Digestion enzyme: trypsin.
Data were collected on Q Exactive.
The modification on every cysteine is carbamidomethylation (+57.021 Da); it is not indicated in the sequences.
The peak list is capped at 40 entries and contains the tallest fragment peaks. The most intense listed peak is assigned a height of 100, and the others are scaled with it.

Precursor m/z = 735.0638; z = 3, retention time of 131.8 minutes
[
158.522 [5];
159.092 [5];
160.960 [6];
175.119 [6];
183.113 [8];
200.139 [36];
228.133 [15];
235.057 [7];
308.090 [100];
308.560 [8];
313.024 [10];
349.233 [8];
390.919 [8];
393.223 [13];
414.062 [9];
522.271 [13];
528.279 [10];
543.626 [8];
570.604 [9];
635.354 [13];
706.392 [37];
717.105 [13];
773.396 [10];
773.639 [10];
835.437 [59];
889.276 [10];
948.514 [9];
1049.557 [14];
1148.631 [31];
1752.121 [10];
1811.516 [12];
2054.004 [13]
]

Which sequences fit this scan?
{"NLGTSISPWVVTLEALEAFR": "99%"}

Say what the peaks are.
immonium W (159.092); y1 (175.119); a2 (200.139); b2 (228.133); y3 (393.223); y4 (522.271); y5 (635.354); y6 (706.392); y7 (835.437); y8 (948.514); y9 (1049.557); y10 (1148.631)

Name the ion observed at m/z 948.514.
Ion y8 is the peak at m/z 948.514: the last 8 residues (LEALEAFR), charge 1+.

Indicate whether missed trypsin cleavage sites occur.
Count: 0.

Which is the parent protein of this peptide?
Fumarylacetoacetase (IscW_ISCW020196, B7Q0D4, Ixodes scapularis), residues 295 to 314.